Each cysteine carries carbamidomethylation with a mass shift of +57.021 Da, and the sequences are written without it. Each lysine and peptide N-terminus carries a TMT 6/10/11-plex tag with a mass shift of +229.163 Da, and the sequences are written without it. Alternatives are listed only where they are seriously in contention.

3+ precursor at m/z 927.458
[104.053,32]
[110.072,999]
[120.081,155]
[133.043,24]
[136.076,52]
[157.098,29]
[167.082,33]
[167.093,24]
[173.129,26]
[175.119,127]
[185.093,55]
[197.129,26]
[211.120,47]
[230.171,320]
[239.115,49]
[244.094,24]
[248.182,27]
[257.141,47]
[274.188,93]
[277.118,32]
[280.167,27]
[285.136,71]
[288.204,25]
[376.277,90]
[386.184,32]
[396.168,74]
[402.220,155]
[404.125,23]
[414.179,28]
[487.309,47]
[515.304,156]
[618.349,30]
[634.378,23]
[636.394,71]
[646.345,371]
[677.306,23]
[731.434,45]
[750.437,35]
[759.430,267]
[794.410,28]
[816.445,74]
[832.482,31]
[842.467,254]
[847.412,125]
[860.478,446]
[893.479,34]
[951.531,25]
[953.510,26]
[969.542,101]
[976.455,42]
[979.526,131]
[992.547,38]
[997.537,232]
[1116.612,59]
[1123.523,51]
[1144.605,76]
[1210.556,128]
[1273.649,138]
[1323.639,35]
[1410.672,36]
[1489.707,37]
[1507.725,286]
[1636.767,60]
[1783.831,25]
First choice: GDIMITHFEPSISFEGLCNEVR (0.99)
Calculated monoisotopic mass: 2779.3512 Da
Protein: Protein kinase C iota type (PRKCI, P41743)
Measured neutral mass: 2779.352 Da
Marked peaks: imm(M) = 104.053; imm(H) = 110.072; imm(F) = 120.081; imm(C(cam)) = 133.043; internal PS-CO = 157.098; internal PS-H2O = 167.082; y1 = 175.119; internal PS = 185.093; internal TH-CO = 211.120; whole tag = 230.171; internal TH = 239.115; internal NE = 244.094; internal HF-CO = 257.141; y2 = 274.188; internal FE = 277.118; internal HF = 285.136; internal THF = 386.184; internal HFE-H2O = 396.168; b2 = 402.220; internal CNE = 404.125; internal HFE = 414.179; a3 = 487.309; b3 = 515.304; a4 = 618.349; b4 = 646.345; y5 = 677.306; a5 = 731.434; b5 = 759.430; a6 = 832.482; b6-H2O = 842.467; y7 = 847.412; b6 = 860.478; a7 = 969.542; y8 = 976.455; b7-H2O = 979.526; b7 = 997.537; a8 = 1116.612; y9 = 1123.523; b8 = 1144.605; y10 = 1210.556; b9 = 1273.649; y11 = 1323.639; y12 = 1410.672; y13-H2O = 1489.707; y13 = 1507.725; y14 = 1636.767; y15 = 1783.831

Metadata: The sample analysed here came from Homo sapiens. Recorded for this sample: strain: iPSC line with NKX2-1 GFP and SFTPC tdTomato reporters; material: iPSC-derived alveolar epithelial type 2 cells; genotype: doxycycline-inducible KRAS G12D in AAVS1; extract: whole proteome; tmt mix: doxycycline vs vehicle. Cleavage enzyme: trypsin. Instrument for these spectra: Q Exactive HF-X. Where isotope peaks gave a fragment's charge, it was converted to its singly charged m/z.